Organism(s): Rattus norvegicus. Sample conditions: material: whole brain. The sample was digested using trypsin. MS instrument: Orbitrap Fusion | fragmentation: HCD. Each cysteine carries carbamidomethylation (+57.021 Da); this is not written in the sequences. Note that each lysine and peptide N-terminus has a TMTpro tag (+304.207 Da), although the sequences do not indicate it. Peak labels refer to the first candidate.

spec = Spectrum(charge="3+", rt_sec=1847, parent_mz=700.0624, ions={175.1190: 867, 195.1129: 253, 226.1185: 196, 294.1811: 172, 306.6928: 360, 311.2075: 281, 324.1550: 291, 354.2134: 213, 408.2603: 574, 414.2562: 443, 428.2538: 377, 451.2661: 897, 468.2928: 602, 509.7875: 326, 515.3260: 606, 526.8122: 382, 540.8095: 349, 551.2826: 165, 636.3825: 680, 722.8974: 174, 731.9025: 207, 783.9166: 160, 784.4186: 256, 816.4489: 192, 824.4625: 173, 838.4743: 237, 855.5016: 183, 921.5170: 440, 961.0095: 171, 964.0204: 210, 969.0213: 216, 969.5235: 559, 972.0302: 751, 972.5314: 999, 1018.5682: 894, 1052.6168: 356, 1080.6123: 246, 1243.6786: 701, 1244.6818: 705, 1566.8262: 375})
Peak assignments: y1 at 175.1190, y4 at 468.2928, y6 at 636.3825, y8 at 824.4625, y9 at 921.5170, y10 at 1018.5682, y10²⁺ at 509.7875, y12 at 1243.6786, y15 at 1566.8262, y15²⁺ at 783.9166, b5 at 855.5016, b5²⁺ at 428.2538, b7 at 1080.6123, b7²⁺ at 540.8095, b11²⁺ at 731.9025, y3-NH3 at 354.2134, y4-NH3 at 451.2661, b2-NH3 at 515.3260, b3-NH3²⁺ at 306.6928, b5-NH3 at 838.4743, b11-H2O²⁺ at 722.8974, a7 at 1052.6168, internal-PP at 195.1129, internal-PQ at 226.1185, internal-PPV at 294.1811, internal-PPE at 324.1550, internal-PPSTPA at 551.2826, y15²⁺ 13C at 784.4186, y12 13C at 1244.6818
Match: ARPPEPQPPSTPAPPVR (secure)
Chemical formula: C88[13C]7H153N25[15N]2O26 | Calculated mass: 2097.1656 Da | Explained intensity: 71% | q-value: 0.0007 | Measured neutral mass: 2097.165 Da